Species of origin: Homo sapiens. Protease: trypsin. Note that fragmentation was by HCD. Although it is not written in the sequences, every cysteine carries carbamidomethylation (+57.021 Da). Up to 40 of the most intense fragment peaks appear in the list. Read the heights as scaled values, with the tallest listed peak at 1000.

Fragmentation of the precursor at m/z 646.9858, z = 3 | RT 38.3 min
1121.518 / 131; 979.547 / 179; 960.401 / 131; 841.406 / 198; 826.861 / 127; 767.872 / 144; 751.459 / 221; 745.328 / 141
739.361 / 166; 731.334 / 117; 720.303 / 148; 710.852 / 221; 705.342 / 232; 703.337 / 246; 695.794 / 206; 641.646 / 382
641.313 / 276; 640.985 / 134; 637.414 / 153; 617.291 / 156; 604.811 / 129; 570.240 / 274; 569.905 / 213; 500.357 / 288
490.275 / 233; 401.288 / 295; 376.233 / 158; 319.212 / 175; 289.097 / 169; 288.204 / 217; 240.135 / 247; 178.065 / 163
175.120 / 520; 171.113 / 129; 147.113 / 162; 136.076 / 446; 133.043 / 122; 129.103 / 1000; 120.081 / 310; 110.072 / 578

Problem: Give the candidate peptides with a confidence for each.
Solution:
1. KEFGGPDGGDGGNGGHVILR 99%

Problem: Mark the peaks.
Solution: 110.072 -> imm(H); 175.120 -> y(1); 641.646 -> prec-NH3^3 13C; 120.081 -> imm(F); 401.288 -> y(3); 500.357 -> y(4); 641.313 -> prec-NH3^3; 240.135 -> b(2)-H2O; 703.337 -> a(7); 490.275 -> y(10)^2; 751.459 -> y(7); 710.852 -> y(15)^2; 288.204 -> y(2); 841.406 -> y(18)^2; 979.547 -> y(10); 319.212 -> y(5)^2; 739.361 -> y(16)^2; 376.233 -> y(7)^2; 637.414 -> y(5); 720.303 -> b(16)^2; 767.872 -> y(17)^2; 640.985 -> prec-H2O^3; 960.401 -> b(10); 604.811 -> y(13)^2; 731.334 -> b(7)

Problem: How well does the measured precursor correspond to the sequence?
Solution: With a calculated m/z of 646.9854, the error comes to +0.6 ppm.

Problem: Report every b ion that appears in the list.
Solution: b7, b10 and b16.

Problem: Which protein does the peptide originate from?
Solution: Mitochondrial ribosome-associated GTPase 2 (MTG2, Q9H4K7), residues 98 to 117.

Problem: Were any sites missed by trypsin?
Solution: 1 in total, after K1.